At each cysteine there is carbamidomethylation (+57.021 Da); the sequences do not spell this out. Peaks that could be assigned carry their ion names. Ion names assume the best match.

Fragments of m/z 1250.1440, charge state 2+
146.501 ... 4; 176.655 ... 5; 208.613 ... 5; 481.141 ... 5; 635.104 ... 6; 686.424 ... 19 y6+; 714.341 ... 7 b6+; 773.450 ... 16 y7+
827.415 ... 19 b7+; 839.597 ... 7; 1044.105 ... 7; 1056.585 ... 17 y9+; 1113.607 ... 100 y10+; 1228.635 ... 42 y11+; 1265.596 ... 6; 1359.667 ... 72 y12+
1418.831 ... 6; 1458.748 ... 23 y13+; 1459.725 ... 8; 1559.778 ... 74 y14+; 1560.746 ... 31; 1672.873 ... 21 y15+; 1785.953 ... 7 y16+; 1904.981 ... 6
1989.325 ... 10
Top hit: VVEEEQLITVMDGPWSPTSLIR
Estimated probability: 90%
Modified residues: none
Matched intensity: 80%
Backbone bonds with an ion: 10 of 21
From protein: ornithine decarboxylase (LOC113494295, A0A7E5VJA7)
Species: Trichoplusia ni
Measured neutral mass: 2498.273 Da

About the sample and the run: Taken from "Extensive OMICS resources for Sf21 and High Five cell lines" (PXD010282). Species in the dataset: Spodoptera frugiperda and Trichoplusia ni. The sample: strain: High Five; material: cells; extract: tryptic peptides, high pH reversed-phase prefractionated; method: MaxQuant Andromeda peak list, HCD FTMS. The enzyme used for digestion was trypsin. Fragment peaks have been charge-reduced to 1+ wherever their charge could be determined.